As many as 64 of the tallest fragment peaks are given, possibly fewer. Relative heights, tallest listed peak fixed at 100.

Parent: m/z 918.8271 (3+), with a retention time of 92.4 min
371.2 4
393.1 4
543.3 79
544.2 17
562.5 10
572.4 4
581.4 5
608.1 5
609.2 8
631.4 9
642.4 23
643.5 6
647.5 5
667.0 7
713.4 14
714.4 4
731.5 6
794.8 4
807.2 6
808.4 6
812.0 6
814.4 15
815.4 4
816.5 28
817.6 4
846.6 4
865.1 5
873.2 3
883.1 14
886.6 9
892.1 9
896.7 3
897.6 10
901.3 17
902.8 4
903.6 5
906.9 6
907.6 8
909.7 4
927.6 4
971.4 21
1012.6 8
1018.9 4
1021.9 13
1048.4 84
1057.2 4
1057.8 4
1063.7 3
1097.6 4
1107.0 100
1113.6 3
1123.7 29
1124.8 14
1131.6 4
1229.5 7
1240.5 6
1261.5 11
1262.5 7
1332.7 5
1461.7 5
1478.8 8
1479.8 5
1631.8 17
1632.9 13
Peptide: [TMT6plex]-GDVASC[Carbamidomethyl]NTQVAEK[Acetyl]PVLTAVPGITR (almost certain)
Molecular formula: C115[13C]4H201N32[15N]O39S | Mass error: +0.4 ppm | From protein: Zinc finger CCCH domain-containing protein 11A (ZC3H11A, O75152) | Residues the ladder does not order: G1-A4, C6-V10, P20-R24
Matched peaks:
mz,ion
543.3,y5+
642.4,y6+
713.4,y7+
814.4,y8+
927.6,y9+
1123.7,y11+
562.5,y11++
647.5,y12++
1048.4,y19++
572.4,b4+
1261.5,b10+
1332.7,b11+
1461.7,b12+
731.5,b12++
1631.8,b13+
816.5,b13++
865.1,b14++
971.4,b16++
1021.9,b17++
1057.2,b18++
1107.0,b19++
371.2,y3-H2O+
1012.6,b17-H2O++
1097.6,b19-H2O++
631.4,a5+ or b10++
544.2,y5+ isotope
643.5,y6+ isotope
714.4,y7+ isotope
815.4,y8+ isotope
1124.8,y11+ isotope
1262.5,b10+ isotope
1632.9,b13+ isotope

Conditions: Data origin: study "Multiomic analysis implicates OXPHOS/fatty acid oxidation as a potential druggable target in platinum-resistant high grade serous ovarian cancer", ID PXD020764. Material from Homo sapiens was analysed. Cell lysates digested, acetyl-lysine peptides enriched with an antibody, TMT-10plex labelled with a pooled bridge channel, analysed by LC-MS/MS on an Orbitrap Fusion. Recorded for this sample: material: cells; health: high grade serous ovarian cancer; extract: acetyl-lysine peptide enrichment (acetylome); multiplexed conditions: cell line pairs (platinum-sensitive and resistant), carboplatin 8 h, 24 h or vehicle, plus bridge channel. Proteins were digested with trypsin. Data were collected with CID fragmentation on Orbitrap Fusion. Fragment masses are of low resolution, good to about 0.5 m/z.